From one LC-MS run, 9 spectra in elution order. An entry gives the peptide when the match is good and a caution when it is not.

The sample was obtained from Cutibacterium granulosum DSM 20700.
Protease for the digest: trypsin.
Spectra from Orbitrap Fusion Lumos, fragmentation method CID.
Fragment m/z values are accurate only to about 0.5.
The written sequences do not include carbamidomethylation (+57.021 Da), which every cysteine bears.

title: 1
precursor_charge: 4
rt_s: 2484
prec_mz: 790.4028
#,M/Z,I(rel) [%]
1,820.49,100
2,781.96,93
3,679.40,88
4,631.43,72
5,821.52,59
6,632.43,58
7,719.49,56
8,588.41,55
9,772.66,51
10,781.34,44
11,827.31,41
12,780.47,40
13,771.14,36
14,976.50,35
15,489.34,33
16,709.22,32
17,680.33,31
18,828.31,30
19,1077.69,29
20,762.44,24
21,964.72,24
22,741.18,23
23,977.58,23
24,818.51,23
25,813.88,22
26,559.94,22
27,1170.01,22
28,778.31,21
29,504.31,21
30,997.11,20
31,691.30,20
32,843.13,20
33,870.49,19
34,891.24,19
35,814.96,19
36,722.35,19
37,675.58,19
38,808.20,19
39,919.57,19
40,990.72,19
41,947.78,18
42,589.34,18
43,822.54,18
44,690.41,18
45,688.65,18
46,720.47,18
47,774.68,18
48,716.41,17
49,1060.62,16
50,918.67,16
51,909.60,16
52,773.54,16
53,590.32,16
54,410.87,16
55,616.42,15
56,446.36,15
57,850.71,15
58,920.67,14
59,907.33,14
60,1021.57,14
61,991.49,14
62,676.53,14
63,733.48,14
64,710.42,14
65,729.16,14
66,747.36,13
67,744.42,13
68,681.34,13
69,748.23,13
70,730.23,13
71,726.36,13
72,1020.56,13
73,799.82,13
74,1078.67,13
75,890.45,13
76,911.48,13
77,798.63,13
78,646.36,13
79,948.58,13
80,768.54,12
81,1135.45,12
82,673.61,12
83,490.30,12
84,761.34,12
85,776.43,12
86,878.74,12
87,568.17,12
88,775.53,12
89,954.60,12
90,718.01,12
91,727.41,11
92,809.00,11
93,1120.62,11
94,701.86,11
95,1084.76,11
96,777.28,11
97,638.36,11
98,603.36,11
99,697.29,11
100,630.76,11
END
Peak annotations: 489.34 y4+, 588.41 y5+, 719.49 y6+, 820.49 y7+, 919.57 y8+, 976.50 y9+, 1077.69 y10+, 781.96 y14++, 850.71 y15++, 964.72 y17++, 679.40 b6+, 776.43 b7+, 446.36 b8++, 559.94 b10++, 1120.62 b20++, 780.47 b21+++, 1060.62 y10-NH3+, 490.30 y4+ 13C, 589.34 y5+ 13C, 680.33 b6+ 13C, 720.47 y6+ 13C, 821.52 y7+ 13C, 977.58 y9+ 13C, 1078.67 y10+ 13C
Candidate: GIKENHPDVQIN(deam)LHCHSTTGVTMVTLQK
Certainty: weak, 45%
Next best: GIKENHPDVQINLHCHSTTGVTMVTLQK isolated at M+1 [very weak, 30%]; GIKEN(deam)HPDVQINLHCHSTTGVTMVTLQK [very weak, 10%]; GIKENHPDVQ(deam)INLHCHSTTGVTMVTLQK [very weak, 10%]
Observed mass: 3157.582 Da

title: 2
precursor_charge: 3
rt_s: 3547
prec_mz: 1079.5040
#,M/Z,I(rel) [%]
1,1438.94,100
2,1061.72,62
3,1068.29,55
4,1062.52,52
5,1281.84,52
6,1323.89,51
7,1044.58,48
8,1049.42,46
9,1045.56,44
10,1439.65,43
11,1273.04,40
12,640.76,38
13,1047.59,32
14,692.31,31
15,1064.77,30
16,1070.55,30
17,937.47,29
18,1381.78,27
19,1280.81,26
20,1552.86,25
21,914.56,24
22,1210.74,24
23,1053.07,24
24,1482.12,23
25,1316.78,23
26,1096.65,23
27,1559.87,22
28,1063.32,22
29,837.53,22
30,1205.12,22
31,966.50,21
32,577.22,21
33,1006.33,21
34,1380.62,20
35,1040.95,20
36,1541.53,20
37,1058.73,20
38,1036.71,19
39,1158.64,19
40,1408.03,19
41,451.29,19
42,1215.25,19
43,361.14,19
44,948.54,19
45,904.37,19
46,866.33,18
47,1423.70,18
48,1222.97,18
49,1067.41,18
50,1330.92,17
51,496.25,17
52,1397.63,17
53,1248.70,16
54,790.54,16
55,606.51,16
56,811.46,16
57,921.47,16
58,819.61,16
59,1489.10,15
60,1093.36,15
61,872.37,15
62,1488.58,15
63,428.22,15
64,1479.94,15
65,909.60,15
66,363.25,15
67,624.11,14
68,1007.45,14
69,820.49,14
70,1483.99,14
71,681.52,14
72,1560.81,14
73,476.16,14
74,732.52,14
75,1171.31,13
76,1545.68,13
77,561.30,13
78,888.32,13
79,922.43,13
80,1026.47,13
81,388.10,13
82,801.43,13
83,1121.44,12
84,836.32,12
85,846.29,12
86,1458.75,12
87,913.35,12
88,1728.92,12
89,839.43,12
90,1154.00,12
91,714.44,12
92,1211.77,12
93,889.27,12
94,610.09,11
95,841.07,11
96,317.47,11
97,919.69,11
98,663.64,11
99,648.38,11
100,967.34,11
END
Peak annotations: 1044.58 y9+, 1280.81 y11+, 640.76 y11++, 846.29 y15++, 1040.95 y18++, 1222.97 y21++, 1273.04 y22++, 1330.92 y23++, 1438.94 y25++, 1488.58 y26++, 361.14 b3+, 476.16 b4+, 577.22 b5+, 692.31 b6+, 1047.59 b18++, 1423.70 b25++, 1489.10 b26++, 904.37 b8-H2O+, 921.47 b16++ or y24+++, 1545.68 b27++ or y27++
Candidate: M(ox)NVDTDTQ(deam)YAFSRPVVDHVMTNYSGMLK
Certainty: moderate, 80%
Next best: M(ox)NVDTDTQYAFSRPVVDHVMTNYSGMLK isolated at M+1 [very weak, 10%]
Observed mass: 3235.490 Da

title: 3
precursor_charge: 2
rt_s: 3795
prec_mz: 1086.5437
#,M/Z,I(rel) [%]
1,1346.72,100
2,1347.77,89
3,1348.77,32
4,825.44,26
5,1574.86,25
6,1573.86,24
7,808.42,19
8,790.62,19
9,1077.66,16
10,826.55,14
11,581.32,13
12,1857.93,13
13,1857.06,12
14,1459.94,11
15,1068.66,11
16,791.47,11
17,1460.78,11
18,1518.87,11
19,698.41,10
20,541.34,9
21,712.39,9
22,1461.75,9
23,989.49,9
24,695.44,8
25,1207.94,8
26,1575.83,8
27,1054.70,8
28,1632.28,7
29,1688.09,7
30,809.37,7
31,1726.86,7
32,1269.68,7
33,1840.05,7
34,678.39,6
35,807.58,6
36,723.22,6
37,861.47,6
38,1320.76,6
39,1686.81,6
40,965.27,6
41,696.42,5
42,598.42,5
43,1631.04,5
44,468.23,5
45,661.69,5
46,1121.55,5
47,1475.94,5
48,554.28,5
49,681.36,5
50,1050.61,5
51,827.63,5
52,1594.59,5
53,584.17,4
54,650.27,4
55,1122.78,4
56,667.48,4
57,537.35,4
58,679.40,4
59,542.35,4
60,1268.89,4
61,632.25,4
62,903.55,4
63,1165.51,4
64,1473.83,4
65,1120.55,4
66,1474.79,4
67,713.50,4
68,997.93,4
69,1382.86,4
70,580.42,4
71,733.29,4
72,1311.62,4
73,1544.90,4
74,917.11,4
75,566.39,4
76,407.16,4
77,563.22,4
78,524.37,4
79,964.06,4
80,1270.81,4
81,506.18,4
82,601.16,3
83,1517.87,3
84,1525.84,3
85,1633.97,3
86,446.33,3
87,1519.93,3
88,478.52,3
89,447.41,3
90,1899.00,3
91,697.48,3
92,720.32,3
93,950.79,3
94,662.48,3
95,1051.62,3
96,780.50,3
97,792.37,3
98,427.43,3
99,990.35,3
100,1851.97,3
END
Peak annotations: 446.33 y4+, 790.62 y8+, 861.47 y9+, 989.49 y10+, 1120.55 y11+, 1346.72 y13+, 1459.94 y14+, 1574.86 y15+, 598.42 b6+, 826.55 b8+, 1311.62 b12+, 1382.86 b13+, 1726.86 b17+, 541.34 y5-H2O+, 468.23 b5-NH3+, 580.42 b6-H2O+, 581.32 b6-NH3+, 695.44 b7-H2O+, 808.42 b8-H2O+, 1840.05 b18-H2O+, 1077.66 prec-H2O++, 791.47 y8+ 13C, 809.37 b8-H2O+ 13C, 827.63 b8+ 13C, 990.35 y10+ 13C, 1347.77 y13+ 13C, 1460.78 y14+ 13C, 1575.83 y15+ 13C
Candidate: AGLNEIN(deam)LPEMQAGSSIMPAK
Certainty: weak, 55%
Next best: AGLNEINLPEMQ(deam)AGSSIMPAK [very weak, 15%]; AGLN(deam)EINLPEMQAGSSIMPAK [very weak, 10%]; AGLNEINLPEMQAGSSIMPAK isolated at M+1 [very weak, 10%]
Observed mass: 2171.073 Da

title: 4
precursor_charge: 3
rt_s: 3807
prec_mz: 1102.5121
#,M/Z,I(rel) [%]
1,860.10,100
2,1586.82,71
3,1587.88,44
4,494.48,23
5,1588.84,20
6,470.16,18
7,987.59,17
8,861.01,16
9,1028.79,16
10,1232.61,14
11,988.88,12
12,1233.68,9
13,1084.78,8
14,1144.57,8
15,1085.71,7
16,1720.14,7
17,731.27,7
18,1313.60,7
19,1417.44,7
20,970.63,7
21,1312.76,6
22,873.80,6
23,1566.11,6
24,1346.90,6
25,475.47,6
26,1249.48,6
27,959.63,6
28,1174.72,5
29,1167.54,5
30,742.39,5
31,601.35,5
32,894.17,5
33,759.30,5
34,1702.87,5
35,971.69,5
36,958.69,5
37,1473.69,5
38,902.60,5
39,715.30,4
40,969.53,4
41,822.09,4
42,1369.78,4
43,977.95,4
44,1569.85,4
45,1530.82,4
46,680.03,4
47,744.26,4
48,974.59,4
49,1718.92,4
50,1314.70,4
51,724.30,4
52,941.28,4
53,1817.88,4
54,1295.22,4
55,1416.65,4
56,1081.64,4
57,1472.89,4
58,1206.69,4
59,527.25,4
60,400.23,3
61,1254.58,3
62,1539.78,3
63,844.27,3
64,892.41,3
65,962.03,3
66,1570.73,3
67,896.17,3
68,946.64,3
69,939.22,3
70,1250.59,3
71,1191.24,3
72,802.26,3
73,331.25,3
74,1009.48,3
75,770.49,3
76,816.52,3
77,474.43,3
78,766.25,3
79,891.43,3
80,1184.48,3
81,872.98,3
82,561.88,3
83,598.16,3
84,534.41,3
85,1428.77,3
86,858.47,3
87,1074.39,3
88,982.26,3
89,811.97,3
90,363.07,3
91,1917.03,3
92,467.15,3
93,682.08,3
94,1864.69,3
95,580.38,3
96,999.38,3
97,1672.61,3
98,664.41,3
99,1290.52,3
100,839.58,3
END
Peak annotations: 474.43 y3+, 958.69 y7+, 1144.57 y9+, 1312.76 y11+, 1472.89 y12+, 1586.82 y14+, 1028.79 y18++, 400.23 b3+, 987.59 b8+, 494.48 b8++, 1718.92 b14+, 860.10 b14++, 1232.61 b10-NH3+, 988.88 b17-NH3++, 1233.68 b10-NH3+ 13C, 1587.88 y14+ 13C
Candidate: SRRPVYLDMMPPCN(deam)GGCPAGENIQEWLR isolated at M+1
Certainty: weak, 50%
Next best: SRRPVYLDMMPPCN(deam)GGCPAGEN(deam)IQEWLR [very weak, 30%]
A deamidated peptide is hard to tell from a heavier isotope of the unmodified one.
Observed mass: 3304.514 Da (M+1 peak)

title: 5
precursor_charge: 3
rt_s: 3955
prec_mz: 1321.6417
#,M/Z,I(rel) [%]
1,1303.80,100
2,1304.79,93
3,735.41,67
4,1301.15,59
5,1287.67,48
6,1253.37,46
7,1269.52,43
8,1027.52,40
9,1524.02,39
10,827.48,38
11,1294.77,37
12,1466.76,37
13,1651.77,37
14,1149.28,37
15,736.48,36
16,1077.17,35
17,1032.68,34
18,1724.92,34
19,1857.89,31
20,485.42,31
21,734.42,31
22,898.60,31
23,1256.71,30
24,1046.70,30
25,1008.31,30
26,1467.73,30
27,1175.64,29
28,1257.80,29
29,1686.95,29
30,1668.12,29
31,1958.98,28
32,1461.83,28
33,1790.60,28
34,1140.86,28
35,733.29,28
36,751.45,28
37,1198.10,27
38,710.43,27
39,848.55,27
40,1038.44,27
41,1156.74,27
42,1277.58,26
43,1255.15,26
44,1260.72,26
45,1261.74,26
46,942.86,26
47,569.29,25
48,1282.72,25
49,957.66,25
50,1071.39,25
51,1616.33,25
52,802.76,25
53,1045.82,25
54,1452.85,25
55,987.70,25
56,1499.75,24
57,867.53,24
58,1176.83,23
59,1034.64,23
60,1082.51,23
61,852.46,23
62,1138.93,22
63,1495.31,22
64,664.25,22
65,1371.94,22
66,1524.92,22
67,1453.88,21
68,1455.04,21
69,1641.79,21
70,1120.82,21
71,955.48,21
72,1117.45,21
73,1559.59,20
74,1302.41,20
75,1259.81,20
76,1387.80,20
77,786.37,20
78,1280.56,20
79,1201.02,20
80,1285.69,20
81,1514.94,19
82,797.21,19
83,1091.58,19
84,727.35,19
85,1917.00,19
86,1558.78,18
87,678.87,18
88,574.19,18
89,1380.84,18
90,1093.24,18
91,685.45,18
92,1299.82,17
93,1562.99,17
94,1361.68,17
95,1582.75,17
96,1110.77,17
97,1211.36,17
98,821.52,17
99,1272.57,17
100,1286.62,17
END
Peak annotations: 827.48 y7+, 1259.81 y11+, 1724.92 y16+, 1038.44 y19++, 1082.51 y20++, 1138.93 y21++, 1253.37 y23++, 1380.84 y26++, 1466.76 y28++, 1524.02 y29++, 1616.33 y31++, 1387.80 b14+, 1686.95 b17+, 1046.70 b21++, 1495.31 b30++, 1559.59 y30++ or b31-H2O++
Candidate: IATETTDLADGDLAALN(deam)NSFGFGGHN(deam)VTLAFTNQHATR
Certainty: very weak, 35%
Next best: IATETTDLADGDLAALN(deam)NSFGFGGHNVTLAFTN(deam)QHATR [very weak, 20%]; IATETTDLADGDLAALN(deam)NSFGFGGHNVTLAFTNQ(deam)HATR [very weak, 15%]
The peaks do not settle the modification site.
Observed mass: 3961.903 Da

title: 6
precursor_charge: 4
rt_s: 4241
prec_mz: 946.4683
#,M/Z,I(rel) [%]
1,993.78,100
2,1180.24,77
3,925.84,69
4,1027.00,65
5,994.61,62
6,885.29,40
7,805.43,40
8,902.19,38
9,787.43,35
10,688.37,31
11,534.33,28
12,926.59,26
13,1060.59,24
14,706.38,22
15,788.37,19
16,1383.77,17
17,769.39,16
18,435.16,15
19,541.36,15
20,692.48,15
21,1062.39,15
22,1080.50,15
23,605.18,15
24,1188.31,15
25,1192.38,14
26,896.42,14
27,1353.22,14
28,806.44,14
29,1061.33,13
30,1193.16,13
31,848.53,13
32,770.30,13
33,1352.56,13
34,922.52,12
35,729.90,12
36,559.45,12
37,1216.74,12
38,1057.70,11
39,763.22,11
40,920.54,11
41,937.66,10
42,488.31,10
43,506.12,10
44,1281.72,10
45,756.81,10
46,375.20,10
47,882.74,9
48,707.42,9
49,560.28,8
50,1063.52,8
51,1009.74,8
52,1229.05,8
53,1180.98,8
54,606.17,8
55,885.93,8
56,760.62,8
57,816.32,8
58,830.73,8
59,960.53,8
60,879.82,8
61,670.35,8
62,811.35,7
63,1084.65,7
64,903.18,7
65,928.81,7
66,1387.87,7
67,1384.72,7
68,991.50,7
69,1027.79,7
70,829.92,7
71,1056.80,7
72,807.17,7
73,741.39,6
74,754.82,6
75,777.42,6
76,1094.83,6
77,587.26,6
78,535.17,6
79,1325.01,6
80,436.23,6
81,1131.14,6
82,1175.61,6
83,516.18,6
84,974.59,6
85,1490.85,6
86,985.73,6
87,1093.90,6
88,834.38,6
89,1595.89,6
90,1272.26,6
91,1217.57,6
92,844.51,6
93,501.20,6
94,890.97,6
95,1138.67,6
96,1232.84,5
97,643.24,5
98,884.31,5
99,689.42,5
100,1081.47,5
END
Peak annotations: 375.20 y3+, 777.42 y6+, 848.53 y7+, 1383.77 y12+, 692.48 y12++, 902.19 y24+++, 1387.87 y25++, 925.84 y25+++, 1027.00 y28+++, 1060.59 y29+++, 1229.05 y34+++, 534.33 b5+, 605.18 b6+, 706.38 b7+, 805.43 b8+, 1080.50 b11+, 516.18 b5-H2O+, 587.26 b6-H2O+, 688.37 b7-H2O+, 787.43 b8-H2O+, 844.51 b9-H2O+, 991.50 b10-H2O+, 890.97 b18-H2O++, 1352.56 y24++ or b14+, 535.17 b5+ 13C, 707.42 b7+ 13C, 806.44 b8+ 13C, 1081.47 b11+ 13C, 1384.72 y12+ 13C
Candidate: VFGN(deam)DATVGFAGSQGNFQLNVFKPVMAHACLESIR
Certainty: strong, 90%
Modified residues: deamidation on N4
Chemical formula: C168H256N46O50S2
Precursor error: +2.5 ppm
Intensity explained: 38%
Observed mass: 3781.844 Da
Order not shown by the fragments: F2-D5, G9-F10, G12-K23, P24-H28, C30-E32, S33-R35

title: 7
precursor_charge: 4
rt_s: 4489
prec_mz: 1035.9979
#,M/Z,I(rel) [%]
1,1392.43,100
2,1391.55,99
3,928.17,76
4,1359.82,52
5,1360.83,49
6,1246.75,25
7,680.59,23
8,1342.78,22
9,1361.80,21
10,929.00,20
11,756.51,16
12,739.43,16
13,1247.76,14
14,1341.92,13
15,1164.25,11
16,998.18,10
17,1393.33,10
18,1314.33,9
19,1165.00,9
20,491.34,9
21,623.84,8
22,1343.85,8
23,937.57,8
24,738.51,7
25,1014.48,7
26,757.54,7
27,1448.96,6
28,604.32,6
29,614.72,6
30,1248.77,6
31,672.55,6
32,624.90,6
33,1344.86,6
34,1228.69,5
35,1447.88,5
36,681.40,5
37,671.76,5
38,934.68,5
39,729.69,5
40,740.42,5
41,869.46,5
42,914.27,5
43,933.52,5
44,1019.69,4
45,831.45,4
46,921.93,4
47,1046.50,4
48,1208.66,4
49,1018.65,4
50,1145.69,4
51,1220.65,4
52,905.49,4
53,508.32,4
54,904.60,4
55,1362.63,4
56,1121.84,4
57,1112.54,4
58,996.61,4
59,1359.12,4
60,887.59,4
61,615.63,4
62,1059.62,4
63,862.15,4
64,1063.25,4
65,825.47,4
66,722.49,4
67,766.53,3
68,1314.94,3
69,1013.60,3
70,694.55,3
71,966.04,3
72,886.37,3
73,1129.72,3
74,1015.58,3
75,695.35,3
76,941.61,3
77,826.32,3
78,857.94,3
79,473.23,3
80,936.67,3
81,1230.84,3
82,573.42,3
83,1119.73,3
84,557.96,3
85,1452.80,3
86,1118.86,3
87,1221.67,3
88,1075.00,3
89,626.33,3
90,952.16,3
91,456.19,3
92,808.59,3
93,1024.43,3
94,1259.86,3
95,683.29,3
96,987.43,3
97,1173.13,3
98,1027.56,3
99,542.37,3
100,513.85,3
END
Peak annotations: 1208.66 y11+, 1314.33 y24++, 1391.55 y26++, 928.17 y26+++, 756.51 b7+, 1246.75 b11+, 1359.82 b12+, 680.59 b12++, 739.43 b7-NH3+, 1341.92 b12-H2O+, 1342.78 y25++ or b12-NH3+, 740.42 b7-NH3+ 13C, 757.54 b7+ 13C, 1247.76 b11+ 13C, 1360.83 b12+ 13C
Candidate: TLVNTNIFQSQIPGGMLSNMESQLEAQGAGDRMDEVMK isolated at M+1
Certainty: very weak, 30%
Next best: TLVNTNIFQSQIPGGMLSNMESQ(deam)LEAQGAGDRMDEVMK [very weak, 30%]; TLVNTNIFQSQIPGGMLSNMESQLEAQ(deam)GAGDRMDEVMK [very weak, 15%]; TLVNTNIFQSQIPGGMLSN(deam)MESQLEAQGAGDRMDEVMK [very weak, 5%]
Observed mass: 4139.962 Da (M+1 peak)

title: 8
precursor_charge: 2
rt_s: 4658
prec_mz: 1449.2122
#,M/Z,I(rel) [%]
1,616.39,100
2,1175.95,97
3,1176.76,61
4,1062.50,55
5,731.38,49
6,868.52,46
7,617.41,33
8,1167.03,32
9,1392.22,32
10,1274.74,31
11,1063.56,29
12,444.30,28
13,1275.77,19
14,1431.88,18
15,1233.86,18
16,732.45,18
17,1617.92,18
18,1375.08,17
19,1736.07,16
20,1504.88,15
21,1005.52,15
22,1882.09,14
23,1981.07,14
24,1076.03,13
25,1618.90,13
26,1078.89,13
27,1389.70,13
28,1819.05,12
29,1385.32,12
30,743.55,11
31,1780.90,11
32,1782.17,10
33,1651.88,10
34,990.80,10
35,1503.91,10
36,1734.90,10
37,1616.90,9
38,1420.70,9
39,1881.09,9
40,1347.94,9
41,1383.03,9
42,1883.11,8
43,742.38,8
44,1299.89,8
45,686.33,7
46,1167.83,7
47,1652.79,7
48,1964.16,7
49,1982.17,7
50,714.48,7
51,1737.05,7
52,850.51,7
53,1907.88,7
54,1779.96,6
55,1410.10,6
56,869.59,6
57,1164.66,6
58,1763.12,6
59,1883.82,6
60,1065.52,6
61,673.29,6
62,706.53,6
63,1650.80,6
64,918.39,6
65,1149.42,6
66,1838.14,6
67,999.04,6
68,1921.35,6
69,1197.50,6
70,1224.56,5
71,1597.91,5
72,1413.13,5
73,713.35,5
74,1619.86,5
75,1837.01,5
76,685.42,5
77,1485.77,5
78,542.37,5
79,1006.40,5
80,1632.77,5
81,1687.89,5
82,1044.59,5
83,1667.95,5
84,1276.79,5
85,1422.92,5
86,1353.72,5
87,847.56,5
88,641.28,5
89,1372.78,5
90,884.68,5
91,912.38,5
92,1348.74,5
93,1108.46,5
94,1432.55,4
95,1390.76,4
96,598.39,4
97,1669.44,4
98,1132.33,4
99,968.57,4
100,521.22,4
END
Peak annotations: 444.30 y4+, 616.39 y6+, 731.38 y7+, 868.52 y8+, 1005.52 y9+, 1062.50 y10+, 1274.74 y12+, 1389.70 y13+, 1504.88 y14+, 1617.92 y15+, 1780.90 y16+, 1882.09 y17+, 1981.07 y18+, 1076.03 y20++, 542.37 y5-NH3+, 598.39 y6-H2O+, 713.35 y7-H2O+, 714.48 y7-NH3+, 850.51 y8-H2O+, 1044.59 y10-H2O+, 1372.78 y13-NH3+, 1964.16 y18-NH3+, 1383.03 y26-H2O++, 1819.05 b17-NH3+, 1175.95 y11+ or y22++, 617.41 y6+ 13C, 732.45 y7+ 13C, 869.59 y8+ 13C, 1006.40 y9+ 13C, 1063.56 y10+ 13C, 1275.77 y12+ 13C, 1390.76 y13+ 13C, 1618.90 y15+ 13C, 1883.11 y17+ 13C, 1982.17 y18+ 13C
Candidate: DSVMNSIGIVTYLN(deam)DVIGHHN(deam)GDLVGR
Certainty: strong, 85%
Modified residues: deamidation on N14 and deamidation on N21
Chemical formula: C124H197N35O43S
Precursor error: +2.5 ppm
Intensity explained: 56%
Observed mass: 2896.410 Da
Order not shown by the fragments: D1-I7, G8-I9, V16-I17, G22-D23, L24-R27

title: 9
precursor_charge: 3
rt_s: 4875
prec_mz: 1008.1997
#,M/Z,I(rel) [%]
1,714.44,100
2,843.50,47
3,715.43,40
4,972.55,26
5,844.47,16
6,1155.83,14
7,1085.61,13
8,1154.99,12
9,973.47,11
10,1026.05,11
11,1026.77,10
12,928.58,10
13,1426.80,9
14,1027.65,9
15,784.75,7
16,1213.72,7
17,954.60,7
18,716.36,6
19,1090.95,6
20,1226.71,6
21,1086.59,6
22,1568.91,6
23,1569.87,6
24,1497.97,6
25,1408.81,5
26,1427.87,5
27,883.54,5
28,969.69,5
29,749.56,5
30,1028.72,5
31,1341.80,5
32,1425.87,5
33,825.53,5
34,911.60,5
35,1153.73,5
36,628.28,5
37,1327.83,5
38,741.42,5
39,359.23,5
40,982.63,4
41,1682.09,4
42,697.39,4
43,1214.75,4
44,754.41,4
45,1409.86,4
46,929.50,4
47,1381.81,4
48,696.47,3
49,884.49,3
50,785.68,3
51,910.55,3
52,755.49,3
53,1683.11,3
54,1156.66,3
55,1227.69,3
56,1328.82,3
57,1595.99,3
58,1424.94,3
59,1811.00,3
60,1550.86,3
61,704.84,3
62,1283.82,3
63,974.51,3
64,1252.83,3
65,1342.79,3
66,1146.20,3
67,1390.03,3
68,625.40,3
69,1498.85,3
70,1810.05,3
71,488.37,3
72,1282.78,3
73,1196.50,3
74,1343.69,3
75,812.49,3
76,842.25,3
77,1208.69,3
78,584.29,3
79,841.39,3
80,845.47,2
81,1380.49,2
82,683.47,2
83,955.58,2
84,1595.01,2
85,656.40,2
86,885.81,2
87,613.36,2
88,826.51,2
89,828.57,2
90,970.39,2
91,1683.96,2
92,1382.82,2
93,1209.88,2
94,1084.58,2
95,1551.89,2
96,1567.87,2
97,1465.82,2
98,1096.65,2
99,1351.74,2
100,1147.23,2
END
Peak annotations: 359.23 y3+, 488.37 y4+, 714.44 y6+, 843.50 y7+, 972.55 y8+, 1085.61 y9+, 1213.72 y10+, 1341.80 y11+, 928.58 b10+, 1226.71 b13+, 1327.83 b14+, 1426.80 b15+, 1497.97 b16+, 749.56 b16++, 1568.91 b17+, 1682.09 b18+, 1810.05 b19+, 969.69 b20++, 1026.05 b21++, 696.47 y6-H2O+, 825.53 y7-H2O+, 812.49 b9-NH3+, 910.55 b10-H2O+, 1208.69 b13-H2O+, 1408.81 b15-H2O+, 1550.86 b17-H2O+, 1154.99 y21++ or b23++, 844.47 y7+ 13C, 929.50 b10+ 13C, 973.47 y8+ 13C, 1086.59 y9+ 13C, 1209.88 b13-H2O+ 13C, 1214.75 y10+ 13C, 1227.69 b13+ 13C, 1328.82 b14+ 13C, 1342.79 y11+ 13C, 1409.86 b15-H2O+ 13C, 1427.87 b15+ 13C, 1498.85 b16+ 13C, 1569.87 b17+ 13C, 1683.11 b18+ 13C, 1811.00 b19+ 13C
Candidate: SLGSAN(deam)AINVVQATVAALQQLEEPEEIAR
Certainty: moderate, 80%
Next best: SLGSANAIN(deam)VVQATVAALQQLEEPEEIAR [very weak, 10%]
The peaks do not settle the modification site.
Observed mass: 3021.577 Da